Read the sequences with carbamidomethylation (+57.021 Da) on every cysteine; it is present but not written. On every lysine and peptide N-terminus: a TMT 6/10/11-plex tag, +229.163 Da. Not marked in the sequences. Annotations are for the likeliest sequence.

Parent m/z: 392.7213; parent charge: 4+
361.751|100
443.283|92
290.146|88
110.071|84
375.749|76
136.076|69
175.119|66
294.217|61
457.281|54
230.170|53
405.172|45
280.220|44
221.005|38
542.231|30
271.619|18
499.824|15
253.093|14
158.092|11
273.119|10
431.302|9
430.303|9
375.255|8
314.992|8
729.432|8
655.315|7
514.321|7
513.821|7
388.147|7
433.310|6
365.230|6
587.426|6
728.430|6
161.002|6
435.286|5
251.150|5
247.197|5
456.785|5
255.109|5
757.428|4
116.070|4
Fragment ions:
y1: 175.119
y2: 290.146
y3: 405.172
y4: 542.231
y4++: 271.619
y5: 655.315
b1: 587.426
b1++: 294.217
b2++: 375.749
b3++: 457.281
b4++: 513.821
y1-NH3: 158.092
y2-NH3: 273.119
y3-NH3: 388.147
LH internal: 251.150
HD internal: 253.093
Imm-H: 110.071
Imm-Y: 136.076
intact tag: 230.170
b4++ 13C: 514.321
Putative peptide: KYYLHDDR (99%)
Modified residues: only the fixed ones | Chemical formula: C66[13C]8H112N16[15N]2O19 | Bond coverage: 7 of 7 | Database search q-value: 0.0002 | Neutral mass: 1566.856 Da | Residues whose order the peaks leave open: none

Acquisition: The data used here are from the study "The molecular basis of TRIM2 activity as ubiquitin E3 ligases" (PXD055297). Organisms in this study: Homo sapiens and Mus musculus. Conditions of this sample: method: TMT isobaric labelling, high pH reversed-phase fractionation, nanoLC-MS/MS DDA; fraction: fraction 3. The digesting enzyme was trypsin. Tandem mass spectra were obtained by HCD.